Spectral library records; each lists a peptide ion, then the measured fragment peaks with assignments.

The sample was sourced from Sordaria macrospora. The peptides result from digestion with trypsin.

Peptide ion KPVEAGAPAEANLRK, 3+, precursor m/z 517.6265
110.07; 13
115.09; 2
120.08; 3
126.46; 4
126.47; 2
129.10; 43 "y1-H2O"
130.09; 6 "y1-NH3"
136.08; 7
141.10; 11 "int. AP-CO"
147.11; 9 "y1"
149.02; 3
155.08; 3
159.08; 3
169.10; 12 "int. AP"
169.13; 16 "int. PV-CO"
173.09; 6
173.13; 5
175.12; 8
183.08; 4
183.11; 3
197.13; 11 "int. PV"
198.56; 4
198.58; 3
201.12; 12
210.11; 4
215.14; 3
225.83; 3
226.15; 2 "b2"
261.15; 6
288.20; 4
298.14; 13 "int. PAE"
326.17; 6 "int. PVE"
345.22; 4
383.19; 3
386.21; 3
397.21; 3 "int. PVEA"
402.25; 3
402.33; 3
445.20; 3
449.76; 19 "y8++"
454.24; 3
473.28; 4
497.27; 4
525.27; 14 "int. PVEAGA"
530.34; 20 "y4"
564.31; 3 "b6-H2O"
582.32; 16 "b6"
584.35; 5 "y5-NH3"
601.38; 44 "y5"
635.35; 6 "b7-H2O"
636.34; 5 "b7-NH3"
653.24; 2
653.36; 100 "b7"
673.36; 6
713.39; 6 "y6-NH3"
730.42; 54 "y6"
739.39; 4
801.46; 38 "y7"
821.45; 14 "b9"
898.51; 51 "y8"
1026.56; 7 "y10"
1097.61; 8 "y11"
1226.64; 4 "y12"
1579.18; 5
Confidence in the match: secure

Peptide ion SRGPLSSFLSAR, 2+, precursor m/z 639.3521
95.78; 2
112.09; 5 "imm R-NH3"
115.09; 5
120.08; 12 "imm F"
126.48; 4
127.09; 2 "int. GP-CO"
136.08; 3
141.51; 2
155.08; 6 "int. GP"
158.09; 18 "y1-NH3"
159.08; 3 "int. SA"
175.12; 50 "y1"
185.09; 5
191.12; 6
193.10; 3
211.14; 3 "int. PL"
227.11; 37 "b2-NH3"
229.13; 4 "y2-NH3"
244.14; 35 "b2"
246.16; 4 "y2"
247.13; 2
284.14; 4 "b3-NH3"
301.16; 7 "b3"
301.79; 7
316.16; 12 "y3-NH3"
333.19; 6 "y3"
388.65; 3
446.27; 3 "y4"
466.27; 3
489.27; 11 "y9++"
494.27; 4 "b5-NH3"
511.30; 5 "b5"
587.32; 6 "y11-NH3++"
593.34; 12 "y5"
612.83; 6
618.34; 7
624.34; 23
630.35; 32 "prec-H2O++"
630.84; 20 "prec-NH3++"
653.29; 3
680.37; 21 "y6"
685.37; 5 "b7"
715.49; 3
767.40; 43 "y7"
804.44; 4 "a8"
832.43; 22 "b8"
839.36; 13
880.49; 6 "y8"
917.52; 13 "a9"
945.51; 23 "b9"
977.54; 24 "y9"
1032.54; 14 "b10"
1034.57; 100 "y10"
1059.43; 8
1075.59; 20 "a11"
1103.58; 28 "b11"
1121.59; 8
1242.66; 33
Confidence in the match: secure